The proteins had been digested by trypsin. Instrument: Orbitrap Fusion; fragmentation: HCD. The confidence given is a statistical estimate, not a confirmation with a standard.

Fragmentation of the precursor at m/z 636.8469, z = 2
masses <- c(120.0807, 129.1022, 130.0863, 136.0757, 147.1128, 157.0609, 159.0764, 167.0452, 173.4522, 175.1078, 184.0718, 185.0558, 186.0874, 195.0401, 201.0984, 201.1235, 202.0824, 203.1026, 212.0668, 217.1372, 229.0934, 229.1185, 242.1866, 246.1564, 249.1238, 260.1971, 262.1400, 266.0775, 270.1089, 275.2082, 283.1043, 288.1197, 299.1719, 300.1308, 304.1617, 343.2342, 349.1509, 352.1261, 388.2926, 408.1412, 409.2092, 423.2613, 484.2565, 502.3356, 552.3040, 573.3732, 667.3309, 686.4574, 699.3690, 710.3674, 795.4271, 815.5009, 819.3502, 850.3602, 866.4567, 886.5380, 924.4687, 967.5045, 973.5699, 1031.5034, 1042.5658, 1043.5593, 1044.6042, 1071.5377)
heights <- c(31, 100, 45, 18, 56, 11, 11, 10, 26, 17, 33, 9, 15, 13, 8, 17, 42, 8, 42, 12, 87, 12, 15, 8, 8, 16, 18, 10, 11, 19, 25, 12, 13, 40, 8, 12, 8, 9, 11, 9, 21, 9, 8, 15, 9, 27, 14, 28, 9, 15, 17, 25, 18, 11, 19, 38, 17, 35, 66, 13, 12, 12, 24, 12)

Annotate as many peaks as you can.
y1-H2O+ (129.10), b2+ (229.09), y9+ (973.57), y1+ (147.11), y1-NH3+ (130.09), b2-NH3+ (212.07), b3+ (300.13), y8+ (886.54), y6+ (686.46), y5+ (573.37), y7+ (815.50), b3-NH3+ (283.10), y10+ (1044.60), y2+ (275.21), internal-LK (242.19), internal-NA (186.09), y4+ (502.34), internal-IAN (299.17), internal-SAE (288.12), internal-SAE-H2O (270.11), internal-AS (159.08), y3+ (388.29), a2+ (201.10)

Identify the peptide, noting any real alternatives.
- NNASAEIANLKK	0.99
Likely co-fragmented peptide: SNFEKDEYLK, 2+, precursor 636.81. Ions: b2+ (202.08), y2+ (260.20), b3+ (349.15), y3+ (423.26), y4+ (552.30), y5+ (667.33), y6+ (795.43), b7+ (850.36), y7+ (924.47), y8+ (1071.54)